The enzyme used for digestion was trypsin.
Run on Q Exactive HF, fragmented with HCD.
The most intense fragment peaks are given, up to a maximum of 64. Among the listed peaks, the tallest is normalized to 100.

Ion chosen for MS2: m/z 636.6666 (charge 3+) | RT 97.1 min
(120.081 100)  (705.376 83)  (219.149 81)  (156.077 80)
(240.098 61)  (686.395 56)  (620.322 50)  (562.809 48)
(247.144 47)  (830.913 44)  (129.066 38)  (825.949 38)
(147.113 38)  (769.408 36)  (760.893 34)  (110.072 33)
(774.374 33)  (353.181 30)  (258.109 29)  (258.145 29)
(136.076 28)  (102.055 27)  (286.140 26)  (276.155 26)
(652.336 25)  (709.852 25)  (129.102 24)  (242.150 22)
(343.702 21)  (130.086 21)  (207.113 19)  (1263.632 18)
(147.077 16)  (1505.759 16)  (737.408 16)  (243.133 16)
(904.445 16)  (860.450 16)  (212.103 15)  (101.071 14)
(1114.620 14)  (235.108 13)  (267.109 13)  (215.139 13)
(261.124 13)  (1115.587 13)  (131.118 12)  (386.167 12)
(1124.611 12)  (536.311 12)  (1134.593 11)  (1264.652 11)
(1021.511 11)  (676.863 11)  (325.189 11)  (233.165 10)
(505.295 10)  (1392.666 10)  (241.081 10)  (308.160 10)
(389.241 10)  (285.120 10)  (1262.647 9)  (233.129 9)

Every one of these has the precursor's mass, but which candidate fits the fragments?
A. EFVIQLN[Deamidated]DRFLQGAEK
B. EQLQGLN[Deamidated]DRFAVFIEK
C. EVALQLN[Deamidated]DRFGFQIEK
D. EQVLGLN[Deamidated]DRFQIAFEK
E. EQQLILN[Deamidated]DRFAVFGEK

It's B: EQLQGLN[Deamidated]DRFAVFIEK.

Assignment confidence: almost certain
Fragment annotation: 147.113 is y1 | 276.155 is y2 | 389.241 is y3 | 536.311 is y4 | 505.295 is y8 2+ | 1124.611 is y9 | 562.809 is y9 2+ | 620.322 is y10 2+ | 676.863 is y11 2+ | 705.376 is y12 2+ | 769.408 is y13 2+ | 825.949 is y14 2+ | 258.109 is b2 | 129.102 is y1-H2O | 130.086 is y1-NH3 | 258.145 is y2-H2O | 760.893 is y13-NH3 2+ | 240.098 is b2-H2O | 241.081 is b2-NH3 | 353.181 is b3-H2O | 652.336 is b6-NH3 | 102.055 is a1 | 215.139 is int(IE-CO) | 219.149 is int(VF-CO) | 242.150 is int(QL) | 243.133 is int(IE) | 247.144 is int(VF) | 286.140 is int(GLN[Deamidated]) | 101.071 is Q immonium | 120.081 is F immonium